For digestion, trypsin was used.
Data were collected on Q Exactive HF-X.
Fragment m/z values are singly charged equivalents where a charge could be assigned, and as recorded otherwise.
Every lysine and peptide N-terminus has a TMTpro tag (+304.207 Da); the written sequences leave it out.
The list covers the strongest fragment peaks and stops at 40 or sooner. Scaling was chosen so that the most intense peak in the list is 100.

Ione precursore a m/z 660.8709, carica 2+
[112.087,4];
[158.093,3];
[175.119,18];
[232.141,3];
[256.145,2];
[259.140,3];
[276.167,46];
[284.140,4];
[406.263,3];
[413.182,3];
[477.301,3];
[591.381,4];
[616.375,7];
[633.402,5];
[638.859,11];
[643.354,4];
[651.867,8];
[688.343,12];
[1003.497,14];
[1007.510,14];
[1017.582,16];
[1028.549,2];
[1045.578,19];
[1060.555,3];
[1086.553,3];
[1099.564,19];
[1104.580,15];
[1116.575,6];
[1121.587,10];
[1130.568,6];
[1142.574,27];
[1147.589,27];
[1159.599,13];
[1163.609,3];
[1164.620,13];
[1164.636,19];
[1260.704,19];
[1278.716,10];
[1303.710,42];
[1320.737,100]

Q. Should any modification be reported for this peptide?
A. No modifications to list.

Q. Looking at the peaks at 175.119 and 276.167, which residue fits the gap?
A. Measured gap 101.048 versus residue mass 101.048: a match to threonine (T).

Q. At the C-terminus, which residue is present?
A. R, arginine.

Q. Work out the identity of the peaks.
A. p = 1320.737; y2 = 276.167; b6 = 1045.578; y1 = 175.119; a6 = 1017.582; y5 = 688.343; p-H2O++ = 651.867; b3-NH3 = 616.375; b3 = 633.402; imm. R-NH3 = 112.087; b1 = 406.263; internal PWE = 413.182; y2-NH3 = 259.140; b2 = 477.301; y1-NH3 = 158.093; b6-NH3 = 1028.549

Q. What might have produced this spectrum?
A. TARPWETR
Estimated confidence: 0.99
Other candidates: none close

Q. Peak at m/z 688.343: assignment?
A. The peak at m/z 688.343 belongs to y5, i.e. the last 5 residues (PWETR), charge 1+.

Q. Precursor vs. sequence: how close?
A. A theoretical m/z of 660.8708 puts the error at +0.1 ppm.